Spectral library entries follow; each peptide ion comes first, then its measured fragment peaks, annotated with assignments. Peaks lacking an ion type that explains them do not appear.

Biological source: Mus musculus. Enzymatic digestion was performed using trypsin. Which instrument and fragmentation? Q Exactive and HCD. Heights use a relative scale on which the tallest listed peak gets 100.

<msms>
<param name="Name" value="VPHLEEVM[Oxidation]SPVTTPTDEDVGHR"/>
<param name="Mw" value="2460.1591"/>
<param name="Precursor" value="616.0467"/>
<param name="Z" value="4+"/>
<MZ>171.113 175.107 175.120 185.092 197.129 199.108 201.123 203.102 235.119 251.151 280.167 284.162 296.126 298.176 314.134 334.191 369.200 414.188 468.269 475.238 509.235 513.234 563.757 576.317 583.297 606.288 705.358 712.339 804.427 827.358 928.411 951.460 1007.451 1025.462 1126.503 1227.559</MZ>
<relInt>9.89 7.68 25.07 14.17 27.27 12.59 13.56 7.46 15.61 11.68 14.90 12.67 7.24 15.86 8.84 8.28 36.40 7.70 49.88 8.37 17.46 67.04 12.43 11.88 32.79 10.10 60.25 35.94 51.17 30.54 32.84 10.47 17.03 100.00 19.13 36.01</relInt>
<ion>"internal TP-CO" "internal TT-CO" "y1" "internal SP" "b2" "internal TP" "internal VT" "internal TT" "internal PH" "internal HL" "internal PVT-H2O" "internal SPV" "internal PTD-H2O" "internal PVT" "internal PTD" "b3" "y3" "y7^2+" "y4" "y13^3+" "internal HLEE" "y9^2+" "y10^2+" "b5" "y5" "internal PHLEE" "b6" "y6" "b7" "y7" "y8" "b8" "y9-H2O" "y9" "y10" "y11"</ion>
</msms>
Confidence: 0.99

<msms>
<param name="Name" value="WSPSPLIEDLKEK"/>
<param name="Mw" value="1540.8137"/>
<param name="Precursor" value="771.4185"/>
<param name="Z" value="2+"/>
<MZ>147.113 159.092 274.120 404.255 542.819 632.365 761.406 874.493 1084.616 1268.729</MZ>
<relInt>92.74 100.00 27.96 31.51 59.43 30.81 37.10 31.73 47.53 38.62</relInt>
<ion>"y1" "Imm-W" "b2" "y3" "y9^2+" "y5" "y6" "y7" "y9" "y11"</ion>
</msms>
Confidence: 0.99

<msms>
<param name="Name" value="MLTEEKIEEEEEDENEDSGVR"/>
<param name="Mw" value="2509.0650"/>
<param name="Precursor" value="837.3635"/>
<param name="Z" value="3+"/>
<MZ>175.119 213.088 215.139 217.137 227.067 231.097 240.135 241.082 245.077 245.132 258.144 259.093 331.210 346.182 360.142 371.230 488.236 500.269 533.267 586.253 644.295 662.309 759.330 776.353 845.439 887.395 888.387 905.395 974.480 1020.418 1131.466 1133.474 1149.476 1278.499 1361.589 1407.558 1536.611 1665.644 1778.722</MZ>
<relInt>18.15 6.37 4.39 100.00 6.32 23.22 21.36 16.65 7.90 25.20 5.81 14.87 9.80 7.56 13.26 5.26 7.42 5.44 34.35 10.33 7.04 24.43 12.38 57.03 10.21 11.83 9.45 39.50 5.26 41.48 11.06 13.44 27.61 12.21 8.02 7.82 11.45 15.22 10.23</relInt>
<ion>"y1" "internal TE-H2O" "internal LT" "a2" "internal ED-H2O" "internal TE" "internal EK-H2O" "internal EE-H2O" "internal ED" "b2" "internal EK" "internal EE" "y3" "b3" "internal TEE" "internal EKI" "internal TEEK" "internal EEKI" "y5" "b5-H2O" "y6-H2O" "y6" "y7-NH3" "y7" "b7" "y8-H2O" "y8-NH3" "y8" "b8" "y9" "y10-H2O" "y19^2+" "y10" "y11" "b11" "y12" "y13" "y14" "y15"</ion>
</msms>
Confidence: 0.99